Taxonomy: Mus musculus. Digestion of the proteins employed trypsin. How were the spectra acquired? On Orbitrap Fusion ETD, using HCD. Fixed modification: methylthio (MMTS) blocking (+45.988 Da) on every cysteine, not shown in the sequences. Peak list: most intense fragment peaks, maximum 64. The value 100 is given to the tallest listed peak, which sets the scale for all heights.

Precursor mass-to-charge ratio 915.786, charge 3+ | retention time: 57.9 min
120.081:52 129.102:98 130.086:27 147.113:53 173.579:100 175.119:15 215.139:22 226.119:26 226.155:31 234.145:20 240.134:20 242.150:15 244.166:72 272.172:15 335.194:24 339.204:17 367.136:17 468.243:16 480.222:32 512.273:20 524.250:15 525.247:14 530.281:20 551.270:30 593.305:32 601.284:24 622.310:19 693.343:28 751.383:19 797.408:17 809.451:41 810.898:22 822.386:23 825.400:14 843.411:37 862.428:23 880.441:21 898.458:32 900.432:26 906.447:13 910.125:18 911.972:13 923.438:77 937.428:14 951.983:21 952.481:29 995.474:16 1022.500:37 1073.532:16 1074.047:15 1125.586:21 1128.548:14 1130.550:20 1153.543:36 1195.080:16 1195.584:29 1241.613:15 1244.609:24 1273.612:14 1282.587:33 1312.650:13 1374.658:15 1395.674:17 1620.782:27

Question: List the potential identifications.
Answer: KEVEDELGPKPQLEMVTEAATDTSK
Confidence: very high, 98%
Other possibilities: none

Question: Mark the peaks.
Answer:
129.102 y1-H2O
130.086 y1-NH3
147.113 y1
226.119 int(PQ)
226.155 int(PK)
234.145 y2
240.134 b2-H2O
242.150 int(QL)
335.194 y3
339.204 b3-H2O
468.243 b4-H2O
551.270 y5
601.284 b5
622.310 y6
693.343 y7
810.898 y15^2+
822.386 y8
825.400 b7-H2O
843.411 b7
862.428 b15^2+
900.432 b8
910.125 prec-NH3^3+
911.972 b16^2+
923.438 y9
951.983 y18^2+
952.481 y18^2+ isotope
1022.500 y10
1125.586 b10
1130.550 y21^2+
1153.543 y11
1195.080 y22^2+
1195.584 y22^2+ isotope
1244.609 y23^2+
1282.587 y12
1395.674 y13
1620.782 y15

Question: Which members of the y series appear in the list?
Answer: y1, y2, y3, y5, y6, y7, y8, y9, y10, y11, y12, y13, y15, y18, y21, y22 and y23.

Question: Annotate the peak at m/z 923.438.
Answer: The ion at m/z 923.438 is y9, corresponding to the last 9 residues (TEAATDTSK), charge 1+.